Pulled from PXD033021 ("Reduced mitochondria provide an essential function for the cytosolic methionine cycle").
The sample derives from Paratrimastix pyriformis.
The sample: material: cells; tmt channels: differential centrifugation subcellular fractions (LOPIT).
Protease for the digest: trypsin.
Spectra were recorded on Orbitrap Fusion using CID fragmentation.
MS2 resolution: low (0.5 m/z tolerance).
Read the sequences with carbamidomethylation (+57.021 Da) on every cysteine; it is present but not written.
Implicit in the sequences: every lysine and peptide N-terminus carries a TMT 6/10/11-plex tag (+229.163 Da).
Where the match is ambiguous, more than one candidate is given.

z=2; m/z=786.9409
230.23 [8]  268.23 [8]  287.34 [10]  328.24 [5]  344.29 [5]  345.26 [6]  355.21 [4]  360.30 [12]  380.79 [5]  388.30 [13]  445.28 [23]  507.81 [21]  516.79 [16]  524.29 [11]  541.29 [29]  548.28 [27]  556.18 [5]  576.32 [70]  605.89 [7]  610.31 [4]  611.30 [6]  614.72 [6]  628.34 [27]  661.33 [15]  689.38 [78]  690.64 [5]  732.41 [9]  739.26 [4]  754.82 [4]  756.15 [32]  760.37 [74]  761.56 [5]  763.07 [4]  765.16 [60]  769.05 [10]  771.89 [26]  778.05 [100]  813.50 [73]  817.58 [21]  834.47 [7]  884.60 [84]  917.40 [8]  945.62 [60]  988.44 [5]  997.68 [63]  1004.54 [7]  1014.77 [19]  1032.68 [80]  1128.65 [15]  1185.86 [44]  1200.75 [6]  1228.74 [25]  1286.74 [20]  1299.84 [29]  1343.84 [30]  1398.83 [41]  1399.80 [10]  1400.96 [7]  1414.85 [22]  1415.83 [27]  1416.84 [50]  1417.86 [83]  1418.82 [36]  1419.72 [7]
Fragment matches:
345.26,y3
541.29,y5
628.34,y6
756.15,y7
813.50,y8
884.60,y9
997.68,y10
1128.65,y11
1185.86,y12
1286.74,y13
287.34,b1
388.30,b2
445.28,b3
576.32,b4
689.38,b5
760.37,b6
817.58,b7
945.62,b8
1032.68,b9
1228.74,b11
1299.84,b12
1398.83,b13
328.24,y3-NH3
524.29,y5-NH3
610.31,y6-H2O
611.30,y6-NH3
1014.77,b9-H2O
360.30,a2
548.28,a4
661.33,a5
732.41,a6
1004.54,a9
1200.75,a11
778.05,prec-H2O++
761.56,b6 iso1
1399.80,b13 iso1
Possible peptides: {"GTGMLAGQSPVAVR": "confident"}
Modified residues: only the fixed ones
Theoretical neutral mass: 1571.8657 Da
Bond coverage: 12 of 13
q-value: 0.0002
Protein's organism: Paratrimastix pyriformis
Precursor neutral mass: 1571.867 Da